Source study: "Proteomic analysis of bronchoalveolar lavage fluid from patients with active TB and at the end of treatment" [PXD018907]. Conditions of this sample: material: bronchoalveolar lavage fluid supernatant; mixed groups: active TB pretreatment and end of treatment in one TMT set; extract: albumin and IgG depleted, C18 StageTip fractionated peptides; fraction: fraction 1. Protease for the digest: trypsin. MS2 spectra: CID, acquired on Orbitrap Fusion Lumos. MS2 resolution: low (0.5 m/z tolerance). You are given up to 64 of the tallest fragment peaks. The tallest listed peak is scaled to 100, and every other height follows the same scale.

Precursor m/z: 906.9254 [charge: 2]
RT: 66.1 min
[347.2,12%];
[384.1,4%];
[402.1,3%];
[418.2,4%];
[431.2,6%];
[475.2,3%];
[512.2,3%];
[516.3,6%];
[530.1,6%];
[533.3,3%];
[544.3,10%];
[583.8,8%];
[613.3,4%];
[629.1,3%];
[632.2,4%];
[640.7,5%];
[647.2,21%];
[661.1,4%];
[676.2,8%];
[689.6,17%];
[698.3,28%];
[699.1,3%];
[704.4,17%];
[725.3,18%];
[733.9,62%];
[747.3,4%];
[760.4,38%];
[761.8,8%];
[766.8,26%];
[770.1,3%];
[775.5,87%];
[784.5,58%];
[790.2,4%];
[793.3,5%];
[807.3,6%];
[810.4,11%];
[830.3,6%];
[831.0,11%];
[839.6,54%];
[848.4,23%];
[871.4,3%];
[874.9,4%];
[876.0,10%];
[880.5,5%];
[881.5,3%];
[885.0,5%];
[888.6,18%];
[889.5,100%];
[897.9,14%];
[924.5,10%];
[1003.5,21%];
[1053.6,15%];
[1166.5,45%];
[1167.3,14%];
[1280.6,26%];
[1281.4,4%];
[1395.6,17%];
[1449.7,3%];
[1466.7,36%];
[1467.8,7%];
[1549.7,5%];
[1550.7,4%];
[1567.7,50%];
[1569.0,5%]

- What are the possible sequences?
  (+229.16)-TGSGDIENYNDATQV [0.99]

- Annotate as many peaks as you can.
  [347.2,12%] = y3;
[384.1,4%] = unassigned;
[402.1,3%] = unassigned;
[418.2,4%] = y4;
[431.2,6%] = unassigned;
[475.2,3%] = b3;
[512.2,3%] = unassigned;
[516.3,6%] = y5-NH3;
[530.1,6%] = unassigned;
[533.3,3%] = y5;
[544.3,10%] = unassigned;
[583.8,8%] = unassigned;
[613.3,4%] = unassigned;
[629.1,3%] = unassigned;
[632.2,4%] = unassigned;
[640.7,5%] = unassigned;
[647.2,21%] = y6 or b5;
[661.1,4%] = unassigned;
[676.2,8%] = unassigned;
[689.6,17%] = unassigned;
[698.3,28%] = unassigned;
[699.1,3%] = unassigned;
[704.4,17%] = unassigned;
[725.3,18%] = unassigned;
[733.9,62%] = unassigned;
[747.3,4%] = unassigned;
[760.4,38%] = b6;
[761.8,8%] = unassigned;
[766.8,26%] = unassigned;
[770.1,3%] = unassigned;
[775.5,87%] = unassigned;
[784.5,58%] = unassigned;
[790.2,4%] = unassigned;
[793.3,5%] = y7-NH3;
[807.3,6%] = unassigned;
[810.4,11%] = y7;
[830.3,6%] = unassigned;
[831.0,11%] = unassigned;
[839.6,54%] = unassigned;
[848.4,23%] = unassigned;
[871.4,3%] = b7-H2O;
[874.9,4%] = unassigned;
[876.0,10%] = unassigned;
[880.5,5%] = unassigned;
[881.5,3%] = unassigned;
[885.0,5%] = unassigned;
[888.6,18%] = unassigned;
[889.5,100%] = b7;
[897.9,14%] = p-H2O^2+;
[924.5,10%] = y8;
[1003.5,21%] = b8;
[1053.6,15%] = y9;
[1166.5,45%] = y10;
[1167.3,14%] = y10 iso1;
[1280.6,26%] = b10;
[1281.4,4%] = b10 iso1;
[1395.6,17%] = b11;
[1449.7,3%] = b12-NH3;
[1466.7,36%] = b12;
[1467.8,7%] = b12 iso1;
[1549.7,5%] = b13-H2O;
[1550.7,4%] = unassigned;
[1567.7,50%] = b13;
[1569.0,5%] = unassigned

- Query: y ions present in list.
  y3, y4, y5, y7, y8, y9 and y10.

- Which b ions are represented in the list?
  b3, b6, b7, b8, b10, b11, b12 and b13.

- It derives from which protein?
  Pancreatic alpha-amylase (AMY2A, P04746), residues 158 to 172 (not unique: other genes encoding it, 2).

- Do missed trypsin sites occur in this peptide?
  Count: 0.